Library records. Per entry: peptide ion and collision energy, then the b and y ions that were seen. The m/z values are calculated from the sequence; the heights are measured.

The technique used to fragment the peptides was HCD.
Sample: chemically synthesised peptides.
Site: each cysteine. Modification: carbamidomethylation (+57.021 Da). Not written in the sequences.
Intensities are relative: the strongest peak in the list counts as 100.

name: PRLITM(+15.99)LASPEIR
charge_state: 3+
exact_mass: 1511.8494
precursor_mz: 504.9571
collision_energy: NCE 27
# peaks
601.330;100 "y5"
514.298;59 "y4"
672.367;53 "y6"
364.710;52 "b6++"
728.412;48 "b6"
421.252;23 "b7++"
785.452;19 "y7"
257.653;19 "y4++"
841.496;16 "b7"
288.203;15 "y2"
581.377;11 "b5"
456.770;8 "b8++"
480.329;8 "b4"
301.169;8 "y5++"
500.286;7 "b9++"
912.534;5 "b8"
417.246;4 "y3"
175.119;4 "y1"
999.566;2 "b9"
291.192;2 "b5++"
254.161;2 "b2"
367.245;1 "b3"
//

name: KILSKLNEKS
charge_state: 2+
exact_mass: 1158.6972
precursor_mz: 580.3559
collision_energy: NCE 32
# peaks
918.525;100 "y8"
527.835;46 "b9++"
805.441;36 "y7"
926.567;33 "b8"
1031.609;29 "y9"
242.186;18 "b2"
234.145;16 "y2"
477.230;15 "y4"
590.314;14 "y5"
355.270;11 "b3"
718.409;11 "y6"
442.302;9 "b4"
459.766;7 "y8++"
516.308;6 "y9++"
797.524;5 "b7"
683.481;4 "b6"
106.050;3 "y1"
//

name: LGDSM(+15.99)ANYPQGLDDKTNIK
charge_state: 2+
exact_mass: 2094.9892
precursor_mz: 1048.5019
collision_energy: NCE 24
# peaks
1228.653;100 "y11"
905.936;35 "y16++"
868.351;34 "b8"
718.409;18 "y6"
1391.717;17 "y12"
603.382;15 "y5"
1003.542;14 "y9"
975.449;12 "b18++"
475.287;10 "y4"
705.287;10 "b7"
833.436;10 "y7"
1505.759;8 "y13"
591.244;8 "b6"
374.240;7 "y3"
1576.797;7 "y14"
1093.462;6 "b10"
991.960;6 "y18++"
1378.594;6 "b13"
963.449;6 "y17++"
520.207;5 "b5"
260.197;4 "y2"
1263.567;4 "b12"
862.420;4 "y15++"
1493.621;4 "b14"
946.520;3 "y8"
1131.600;3 "y10"
918.907;2 "b17++"
373.172;2 "b4"
788.902;2 "y14++"
147.113;2 "y1"
//

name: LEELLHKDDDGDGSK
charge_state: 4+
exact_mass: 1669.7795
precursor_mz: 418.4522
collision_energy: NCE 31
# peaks
537.228;100 "y10++"
291.166;67 "y3"
593.770;37 "y11++"
147.113;32 "y1"
463.215;32 "y5"
650.312;30 "y12++"
243.134;28 "b2"
468.699;22 "y9++"
808.296;22 "y8"
406.193;17 "y4"
578.242;15 "y6"
936.391;15 "y9"
372.177;13 "b3"
234.145;11 "y2"
433.877;11 "y12+++"
519.906;10 "y14+++"
714.834;10 "y13++"
693.269;9 "y7"
396.183;9 "y11+++"
476.892;6 "y13+++"
547.280;5 "b9++"
485.261;5 "b4"
365.189;4 "b9+++"
358.488;4 "y10+++"
203.600;3 "y4++"
//

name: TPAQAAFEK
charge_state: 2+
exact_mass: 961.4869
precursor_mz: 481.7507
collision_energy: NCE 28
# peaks
431.227;100 "y8++"
764.394;30 "y7"
565.298;16 "y5"
693.357;14 "y6"
199.108;13 "b2"
147.113;7 "y1"
861.446;6 "y8"
494.261;6 "y4"
270.145;6 "b3"
423.224;6 "y3"
398.203;4 "b4"
276.155;3 "y2"
382.701;3 "y7++"
540.278;2 "b6"
469.241;2 "b5"
816.389;2 "b8"
687.346;1 "b7"
347.182;1 "y6++"
//

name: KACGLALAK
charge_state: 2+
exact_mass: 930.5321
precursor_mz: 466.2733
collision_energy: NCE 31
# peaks
803.444;100 "y8"
147.113;77 "y1"
732.407;72 "y7"
601.313;64 "b6"
218.150;58 "y2"
714.397;51 "b7"
572.377;26 "y6"
785.434;26 "b8"
200.139;23 "b2"
331.234;22 "y3"
402.271;18 "y4"
530.276;15 "b5"
360.170;5 "b3"
366.707;4 "y7++"
515.355;4 "y5"
301.160;4 "b6++"
357.702;2 "b7++"
//

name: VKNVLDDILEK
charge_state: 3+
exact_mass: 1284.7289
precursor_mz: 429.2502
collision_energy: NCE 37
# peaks
389.239;100 "y3"
276.155;78 "y2"
147.113;74 "y1"
342.214;74 "b3"
441.282;44 "b4"
228.171;39 "b2"
732.377;38 "y6"
502.324;31 "y4"
617.350;19 "y5"
570.319;15 "b10++"
784.420;6 "b7"
554.366;5 "b5"
845.461;5 "y7"
669.393;3 "b6"
1058.573;2 "y9"
944.530;2 "y8"
251.665;1 "y4++"
//

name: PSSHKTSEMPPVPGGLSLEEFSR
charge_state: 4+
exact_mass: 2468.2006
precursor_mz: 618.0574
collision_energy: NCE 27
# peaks
639.811;100 "b12++"
596.304;63 "y11++"
667.305;50 "y5"
745.359;36 "b15++"
867.421;35 "y7"
538.262;26 "y4"
780.389;26 "y6"
590.277;26 "b11++"
801.901;18 "b16++"
541.750;18 "b10++"
845.417;15 "b17++"
493.224;11 "b9++"
985.441;10 "b9"
409.219;10 "y3"
716.848;10 "b14++"
980.505;9 "y8"
262.151;9 "y2"
490.756;9 "y8++"
175.119;7 "y1"
1094.548;6 "y10"
1191.600;6 "y11"
434.214;5 "y7++"
563.947;5 "b17+++"
361.503;5 "b10+++"
1278.615;5 "b12"
390.698;5 "y6++"
//

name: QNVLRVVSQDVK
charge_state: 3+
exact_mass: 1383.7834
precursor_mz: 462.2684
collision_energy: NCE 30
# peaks
246.181;100 "y2"
576.299;61 "y5"
522.314;51 "y9++"
147.113;50 "y1"
571.848;31 "y10++"
465.772;26 "y8++"
628.870;24 "y11++"
675.367;17 "y6"
361.208;9 "y3"
774.436;7 "y7"
243.109;6 "b2"
489.267;5 "y4"
930.537;3 "y8"
619.846;2 "b11++"
//

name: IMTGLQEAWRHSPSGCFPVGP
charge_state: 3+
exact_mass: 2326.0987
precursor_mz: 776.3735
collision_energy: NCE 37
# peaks
173.092;100 "y2"
116.071;61 "y1"
245.132;12 "b2"
906.418;12 "y16++"
906.419;12 "b16++"
844.423;11 "b8"
826.404;9 "b15++"
272.160;7 "y3"
369.213;5 "y4"
705.851;5 "b12++"
979.954;5 "b17++"
403.201;4 "b4"
1186.604;3 "b10"
//